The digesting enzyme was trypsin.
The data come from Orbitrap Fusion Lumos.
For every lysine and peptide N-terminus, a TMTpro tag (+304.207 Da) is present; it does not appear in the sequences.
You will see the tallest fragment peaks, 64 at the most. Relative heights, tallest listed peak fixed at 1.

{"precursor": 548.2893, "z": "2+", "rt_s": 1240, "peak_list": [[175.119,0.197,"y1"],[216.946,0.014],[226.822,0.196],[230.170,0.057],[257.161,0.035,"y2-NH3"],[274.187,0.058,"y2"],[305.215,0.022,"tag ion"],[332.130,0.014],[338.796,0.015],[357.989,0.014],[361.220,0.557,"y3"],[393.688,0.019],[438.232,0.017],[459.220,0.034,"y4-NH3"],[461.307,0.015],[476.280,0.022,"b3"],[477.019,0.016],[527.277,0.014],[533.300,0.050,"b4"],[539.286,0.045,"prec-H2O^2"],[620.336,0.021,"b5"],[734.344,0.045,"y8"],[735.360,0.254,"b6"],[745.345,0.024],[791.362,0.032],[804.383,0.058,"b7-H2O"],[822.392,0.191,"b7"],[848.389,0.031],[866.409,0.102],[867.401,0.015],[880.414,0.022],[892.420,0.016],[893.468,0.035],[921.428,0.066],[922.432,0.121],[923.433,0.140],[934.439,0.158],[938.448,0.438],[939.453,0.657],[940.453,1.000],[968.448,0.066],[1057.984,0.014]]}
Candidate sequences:
- GGGGSDSVR [99%]
Precursor error: -0.0 ppm
Intensity explained: 32%
Backbone bonds with an ion: 7 of 8
Observed mass: 1094.564 Da